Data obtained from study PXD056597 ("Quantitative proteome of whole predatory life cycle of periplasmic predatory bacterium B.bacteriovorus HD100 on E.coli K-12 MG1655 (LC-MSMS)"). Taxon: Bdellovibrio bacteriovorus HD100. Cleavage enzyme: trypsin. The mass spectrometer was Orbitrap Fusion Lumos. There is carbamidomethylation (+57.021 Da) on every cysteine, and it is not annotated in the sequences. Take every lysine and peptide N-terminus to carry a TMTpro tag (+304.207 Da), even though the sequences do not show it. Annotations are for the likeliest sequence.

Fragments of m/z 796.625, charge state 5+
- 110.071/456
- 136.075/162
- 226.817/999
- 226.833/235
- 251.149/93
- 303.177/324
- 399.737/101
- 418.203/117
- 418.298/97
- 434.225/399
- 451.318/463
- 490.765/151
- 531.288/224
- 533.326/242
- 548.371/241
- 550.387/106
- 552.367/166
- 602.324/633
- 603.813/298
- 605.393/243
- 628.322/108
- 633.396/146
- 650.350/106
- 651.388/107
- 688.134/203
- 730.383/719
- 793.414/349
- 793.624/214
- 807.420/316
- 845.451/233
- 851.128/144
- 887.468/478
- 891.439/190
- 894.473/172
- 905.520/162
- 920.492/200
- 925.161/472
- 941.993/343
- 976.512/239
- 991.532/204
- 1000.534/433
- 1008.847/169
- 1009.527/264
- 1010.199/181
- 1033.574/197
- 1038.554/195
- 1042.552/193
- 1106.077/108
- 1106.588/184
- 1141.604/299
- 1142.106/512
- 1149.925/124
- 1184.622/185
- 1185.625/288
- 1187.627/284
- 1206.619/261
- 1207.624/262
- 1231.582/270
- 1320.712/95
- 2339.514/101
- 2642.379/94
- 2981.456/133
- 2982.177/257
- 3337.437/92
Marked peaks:
imm H 110.07
imm Y 136.08
HL internal 251.15
y3 303.18
y4 418.20
y8++ 434.23
y9++ 490.77
y5 531.29
b2 533.33
y6 602.32
y11++ 603.81
y7 730.38
b4-H2O 807.42
b21+++ 887.47
b22+++ 925.16
b14++ 941.99
b15++ 991.53
b24+++ 1000.53
b17++ 1106.08
b17++ isotope 1106.59
b18++ 1141.60
b18++ isotope 1142.11
y11 1206.62
y11 isotope 1207.62
b8 1231.58
b21-H2O 2642.38
Leading candidate: DLYEAGYDIRPTIAVTQAHLQIPEIHQAIDAGR - 0.98
Chemical formula: C171[13C]7H281N47[15N]2O54; Intensity explained: 50%; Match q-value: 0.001; Protein match: Putative GTP cyclohydrolase, riboflavin biosynthesis (Bd1533, Q6MMU0); Species: Bdellovibrio bacteriovorus; Order not shown by the fragments: D1-L2, Y3-D8, I9-A14, T16-Q17, H19-Q21, P23-E24, A31-R33